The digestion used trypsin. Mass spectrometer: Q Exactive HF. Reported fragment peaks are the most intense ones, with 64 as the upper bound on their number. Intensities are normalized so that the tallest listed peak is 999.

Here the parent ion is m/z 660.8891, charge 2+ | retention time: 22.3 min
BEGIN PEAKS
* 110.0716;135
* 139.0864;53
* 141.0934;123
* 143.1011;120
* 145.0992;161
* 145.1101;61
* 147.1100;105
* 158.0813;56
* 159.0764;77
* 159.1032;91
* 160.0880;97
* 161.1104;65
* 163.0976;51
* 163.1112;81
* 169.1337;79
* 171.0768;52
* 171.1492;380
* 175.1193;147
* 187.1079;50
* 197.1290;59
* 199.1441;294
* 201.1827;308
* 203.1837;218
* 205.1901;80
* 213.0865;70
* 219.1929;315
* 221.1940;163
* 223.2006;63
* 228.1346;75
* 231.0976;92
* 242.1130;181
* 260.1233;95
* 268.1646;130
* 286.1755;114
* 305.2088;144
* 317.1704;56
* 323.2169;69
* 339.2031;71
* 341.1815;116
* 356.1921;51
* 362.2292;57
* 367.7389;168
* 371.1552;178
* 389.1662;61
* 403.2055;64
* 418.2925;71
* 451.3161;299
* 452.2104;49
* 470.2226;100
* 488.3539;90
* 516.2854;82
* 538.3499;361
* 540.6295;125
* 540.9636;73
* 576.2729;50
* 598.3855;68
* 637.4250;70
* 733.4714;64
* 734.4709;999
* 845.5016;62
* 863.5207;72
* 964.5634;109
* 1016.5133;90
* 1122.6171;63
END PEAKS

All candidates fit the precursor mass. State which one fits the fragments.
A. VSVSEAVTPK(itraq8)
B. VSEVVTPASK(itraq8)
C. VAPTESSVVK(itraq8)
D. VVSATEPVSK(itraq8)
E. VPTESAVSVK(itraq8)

D. How many b and y ions does each candidate match? 3 for A, 3 for B, 2 for C, 9 for D and 3 for E.

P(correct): 0.99
Annotation: y1 at 451.3161; y2 at 538.3499; y3 at 637.4250; y4 at 734.4709; y5 at 863.5207; y6 at 964.5634; y8 at 1122.6171; b2 at 199.1441; b3 at 286.1755; y5-H2O at 845.5016; b3-H2O at 268.1646; b4-H2O at 339.2031; a2 at 171.1492; int(SAT-H2O) at 242.1130; int(SAT) at 260.1233; int(SATE) at 389.1662